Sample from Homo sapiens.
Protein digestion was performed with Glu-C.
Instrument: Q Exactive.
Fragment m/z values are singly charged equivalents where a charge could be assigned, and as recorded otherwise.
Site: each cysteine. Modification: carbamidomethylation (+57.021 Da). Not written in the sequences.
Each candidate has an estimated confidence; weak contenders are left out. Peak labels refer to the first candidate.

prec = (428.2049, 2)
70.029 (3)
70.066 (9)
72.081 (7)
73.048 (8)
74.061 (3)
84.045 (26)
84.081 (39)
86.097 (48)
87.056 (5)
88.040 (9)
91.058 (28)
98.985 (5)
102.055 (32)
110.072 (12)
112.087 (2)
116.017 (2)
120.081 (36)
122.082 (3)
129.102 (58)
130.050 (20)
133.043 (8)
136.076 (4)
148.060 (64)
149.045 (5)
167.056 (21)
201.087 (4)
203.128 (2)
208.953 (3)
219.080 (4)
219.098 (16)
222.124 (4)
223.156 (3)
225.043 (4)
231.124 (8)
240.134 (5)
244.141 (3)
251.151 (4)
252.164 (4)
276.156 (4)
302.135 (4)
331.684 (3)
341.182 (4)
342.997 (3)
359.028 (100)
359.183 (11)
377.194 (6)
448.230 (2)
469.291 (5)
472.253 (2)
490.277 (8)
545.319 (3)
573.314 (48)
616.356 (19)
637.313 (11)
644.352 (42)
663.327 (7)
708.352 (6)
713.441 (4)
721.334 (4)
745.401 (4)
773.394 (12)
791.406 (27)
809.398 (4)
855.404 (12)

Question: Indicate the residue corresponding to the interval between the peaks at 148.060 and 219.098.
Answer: Spacing 71.038 -> alanine (A), residue mass 71.037.

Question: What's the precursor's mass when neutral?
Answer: The neutral mass is 854.395 Da, from (m/z − 1.00728) × 2.

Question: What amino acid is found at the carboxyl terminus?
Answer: The residue is glutamate (E).

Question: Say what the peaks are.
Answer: 148.060 (y1) | 573.314 (b5-CH4SO) | 86.097 (Imm-L/I) | 644.352 (b6-CH4SO) | 84.081 (Imm-K-NH3) | 102.055 (Imm-E) | 84.045 (a1) | 130.050 (y1-H2O) | 219.098 (y2) | 855.404 (prec) | 110.072 (Imm-H) | 637.313 (b5) | 359.183 (b3-H2O) | 490.277 (b4) | 708.352 (b6) | 377.194 (b3) | 240.134 (b2) | 201.087 (y2-H2O) | 222.124 (b2-H2O) | 302.135 (y3-CH4SO)

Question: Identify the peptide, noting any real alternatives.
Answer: {"(-17.03)-QKHIM(+15.99)AE": "very high, 99%"}

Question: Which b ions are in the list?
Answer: b2, b3, b4, b5 and b6.

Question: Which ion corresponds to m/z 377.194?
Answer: m/z 377.194 is due to b3, that is, the first 3 residues (QKH), charge 1+.

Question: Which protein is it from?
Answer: Serine/threonine-protein kinase Sgk3 (SGK3, Q96BR1), residues 204 to 210.